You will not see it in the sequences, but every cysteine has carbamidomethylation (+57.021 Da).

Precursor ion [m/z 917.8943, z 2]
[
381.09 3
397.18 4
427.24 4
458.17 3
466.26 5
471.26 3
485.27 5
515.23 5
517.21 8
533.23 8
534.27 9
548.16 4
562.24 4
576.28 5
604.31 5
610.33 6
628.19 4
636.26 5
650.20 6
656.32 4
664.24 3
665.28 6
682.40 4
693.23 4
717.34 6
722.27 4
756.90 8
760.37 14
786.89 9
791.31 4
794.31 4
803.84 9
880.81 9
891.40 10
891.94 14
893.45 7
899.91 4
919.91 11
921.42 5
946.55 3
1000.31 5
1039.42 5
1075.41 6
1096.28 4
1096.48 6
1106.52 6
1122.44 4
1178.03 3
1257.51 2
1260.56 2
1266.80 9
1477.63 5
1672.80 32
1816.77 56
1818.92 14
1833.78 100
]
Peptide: QTQGYCAEHPEGGICK, 90%
Modified residues: only the fixed ones | Monoisotopic mass: 1833.7774 Da | Mass error: -1.8 ppm | Backbone bonds with an ion: 4 of 15 | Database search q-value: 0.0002 | Measured neutral mass: 1833.774 Da
Assigned peaks:
- 534.27: y5
- 760.37: y7
- 1257.51: y11
- 1477.63: y13
- 1075.41: b9
- 397.18: b4-H2O
- 791.31: b7-H2O

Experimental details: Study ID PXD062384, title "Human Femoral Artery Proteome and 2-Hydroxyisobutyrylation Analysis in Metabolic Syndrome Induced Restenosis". The sample analysed here came from Homo sapiens. The digesting enzyme was trypsin. The mass spectrometer was timsTOF Pro. Processing: isotope clusters collapsed and converted to charge 1; other peaks left as measured.